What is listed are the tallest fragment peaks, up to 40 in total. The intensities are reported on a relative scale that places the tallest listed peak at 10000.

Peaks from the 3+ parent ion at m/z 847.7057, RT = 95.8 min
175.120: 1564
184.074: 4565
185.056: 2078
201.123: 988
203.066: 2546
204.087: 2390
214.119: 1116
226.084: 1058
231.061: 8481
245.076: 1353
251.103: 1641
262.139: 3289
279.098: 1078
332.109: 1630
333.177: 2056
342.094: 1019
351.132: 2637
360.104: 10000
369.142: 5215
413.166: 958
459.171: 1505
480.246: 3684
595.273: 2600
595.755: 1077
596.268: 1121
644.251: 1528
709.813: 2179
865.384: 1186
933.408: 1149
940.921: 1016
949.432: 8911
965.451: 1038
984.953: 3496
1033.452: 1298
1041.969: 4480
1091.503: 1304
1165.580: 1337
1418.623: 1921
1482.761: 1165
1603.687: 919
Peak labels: 262.139 = y2 +DK, 333.177 = y3 +A, 480.246 = y4 +F, 595.273 = y5 +D, 965.451 = y8 +QEI, 865.384 = y14 2+, 949.432 = y16 2+ +PA, 984.953 = y17 2+ +A, 1041.969 = y18 2+ +N, 1091.503 = y19 2+ +V, 231.061 = b2 +DD, 360.104 = b3 +E, 459.171 = b4 +V, 644.251 = b6 +NA, 940.921 = y16-NH3 2+, 1033.452 = y18-NH3 2+, 342.094 = b3-H2O, 203.066 = a2, 332.109 = a3, 214.119 = int(VN), 245.076 = int(DE), 251.103 = int(YD-CO), 279.098 = int(YD)
Ranked matches:
1. DDEVNAPASENRYDQEIDFADK [almost certain]
Molecular formula: C106H157N29O44
Monoisotopic mass: 2540.0939 Da
Error: +0.5 ppm
Backbone bonds with an ion: 11 of 21
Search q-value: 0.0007
Protein's organism: Caenorhabditis elegans

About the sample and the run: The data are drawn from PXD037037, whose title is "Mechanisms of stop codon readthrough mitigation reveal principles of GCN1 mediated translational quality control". Organisms in this study: Caenorhabditis elegans and Homo sapiens. Protease used: trypsin. How were the spectra acquired? On Q Exactive HF, using HCD.